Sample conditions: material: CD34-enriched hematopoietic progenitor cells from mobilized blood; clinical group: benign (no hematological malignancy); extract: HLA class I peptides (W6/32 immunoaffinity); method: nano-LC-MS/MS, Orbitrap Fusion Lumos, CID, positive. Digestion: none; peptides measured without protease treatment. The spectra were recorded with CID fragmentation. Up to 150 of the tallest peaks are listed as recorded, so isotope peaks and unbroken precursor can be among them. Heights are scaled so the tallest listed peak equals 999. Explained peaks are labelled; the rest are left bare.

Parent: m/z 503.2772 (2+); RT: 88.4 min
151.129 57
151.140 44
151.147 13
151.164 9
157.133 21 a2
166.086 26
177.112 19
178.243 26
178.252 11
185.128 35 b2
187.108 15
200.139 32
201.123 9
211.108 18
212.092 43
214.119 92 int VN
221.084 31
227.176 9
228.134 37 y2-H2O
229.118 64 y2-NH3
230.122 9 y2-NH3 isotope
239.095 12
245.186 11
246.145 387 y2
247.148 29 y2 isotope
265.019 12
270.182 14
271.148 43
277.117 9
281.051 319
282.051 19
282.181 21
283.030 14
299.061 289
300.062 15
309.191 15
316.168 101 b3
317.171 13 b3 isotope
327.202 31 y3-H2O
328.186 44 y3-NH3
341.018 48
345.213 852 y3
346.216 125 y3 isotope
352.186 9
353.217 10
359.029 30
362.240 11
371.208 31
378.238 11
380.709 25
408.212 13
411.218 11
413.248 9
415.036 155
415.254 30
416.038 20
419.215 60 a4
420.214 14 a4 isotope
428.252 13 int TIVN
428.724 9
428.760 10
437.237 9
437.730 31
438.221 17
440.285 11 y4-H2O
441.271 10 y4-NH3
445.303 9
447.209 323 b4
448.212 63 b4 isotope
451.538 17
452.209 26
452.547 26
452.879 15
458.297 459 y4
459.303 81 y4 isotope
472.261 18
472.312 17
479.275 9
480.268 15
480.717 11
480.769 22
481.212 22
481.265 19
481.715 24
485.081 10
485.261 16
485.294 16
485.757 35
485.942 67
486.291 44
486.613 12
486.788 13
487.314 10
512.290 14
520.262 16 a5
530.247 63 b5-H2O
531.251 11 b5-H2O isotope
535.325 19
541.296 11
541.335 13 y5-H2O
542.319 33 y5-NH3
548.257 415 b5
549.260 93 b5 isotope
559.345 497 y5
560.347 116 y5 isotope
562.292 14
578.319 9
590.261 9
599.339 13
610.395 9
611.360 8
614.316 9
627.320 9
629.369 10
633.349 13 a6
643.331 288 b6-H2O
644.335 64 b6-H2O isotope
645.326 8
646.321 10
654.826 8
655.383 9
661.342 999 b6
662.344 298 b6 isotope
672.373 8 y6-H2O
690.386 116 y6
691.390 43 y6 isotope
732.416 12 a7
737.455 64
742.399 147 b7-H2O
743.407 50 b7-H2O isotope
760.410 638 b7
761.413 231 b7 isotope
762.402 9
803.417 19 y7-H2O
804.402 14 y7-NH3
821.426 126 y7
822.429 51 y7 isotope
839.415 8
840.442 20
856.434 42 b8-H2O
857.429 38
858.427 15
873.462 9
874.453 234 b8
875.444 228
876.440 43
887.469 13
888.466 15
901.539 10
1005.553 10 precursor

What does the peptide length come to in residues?
Peptide length = 9 residues.

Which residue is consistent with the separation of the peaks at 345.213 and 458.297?
They sit 113.084 apart, and that matches leucine or isoleucine (L/I) (residue mass 113.084).

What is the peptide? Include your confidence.
ALMMTIVNL (prob. 0.99)

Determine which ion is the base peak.
m/z 661.342: b6, the first 6 residues (ALMMTI), charge 1+.

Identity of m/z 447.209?
Peak at m/z 447.209, assigned b4: the first 4 residues (ALMM), charge 1+.

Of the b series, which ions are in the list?
b2, b3, b4, b5, b6, b7 and b8.